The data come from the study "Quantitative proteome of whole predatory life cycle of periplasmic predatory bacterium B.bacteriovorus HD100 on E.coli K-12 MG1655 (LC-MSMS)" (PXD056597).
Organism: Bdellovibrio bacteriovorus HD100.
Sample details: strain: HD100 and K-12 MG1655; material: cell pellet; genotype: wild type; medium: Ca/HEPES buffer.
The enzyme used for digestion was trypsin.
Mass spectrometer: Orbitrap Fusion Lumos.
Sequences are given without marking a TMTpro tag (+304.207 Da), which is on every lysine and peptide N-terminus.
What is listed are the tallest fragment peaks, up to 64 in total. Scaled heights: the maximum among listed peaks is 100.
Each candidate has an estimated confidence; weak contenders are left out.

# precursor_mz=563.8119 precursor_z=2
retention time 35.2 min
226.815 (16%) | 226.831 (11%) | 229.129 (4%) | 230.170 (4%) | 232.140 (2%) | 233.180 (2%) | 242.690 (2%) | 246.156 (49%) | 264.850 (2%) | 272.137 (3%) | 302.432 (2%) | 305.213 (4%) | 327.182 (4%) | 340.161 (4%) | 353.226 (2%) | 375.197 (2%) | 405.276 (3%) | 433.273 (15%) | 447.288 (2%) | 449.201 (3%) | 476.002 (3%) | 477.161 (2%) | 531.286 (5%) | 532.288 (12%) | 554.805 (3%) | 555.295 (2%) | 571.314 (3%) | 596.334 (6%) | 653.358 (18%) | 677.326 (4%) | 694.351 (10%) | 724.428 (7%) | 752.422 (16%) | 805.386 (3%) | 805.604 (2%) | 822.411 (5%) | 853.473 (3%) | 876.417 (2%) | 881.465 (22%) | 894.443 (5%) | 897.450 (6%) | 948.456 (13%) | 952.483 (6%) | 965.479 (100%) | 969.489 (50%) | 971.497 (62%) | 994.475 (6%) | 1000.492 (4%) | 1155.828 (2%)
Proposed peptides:
* QYGVEAR	98%
PTMs: only the fixed ones
Calculated monoisotopic mass: 1125.6103 Da
Mass error: -0.9 ppm
Intensity explained: 34%
Bond coverage: 5 of 6
Measured neutral mass: 1125.609 Da
Stretches of unproven order: A6-R7
Marked peaks: y2-NH3 = 229.13; y2 = 246.16; whole tag = 305.21; y3 = 375.20; a1 = 405.28; b1 = 433.27; int YGVE = 449.20; y5 = 531.29; p-H2O^2+ = 554.81; p-NH3^2+ = 555.30; b2 = 596.33; b3 = 653.36; y6-NH3 = 677.33; y6 = 694.35; a4 = 724.43; b4 = 752.42; a5 = 853.47; b5 = 881.47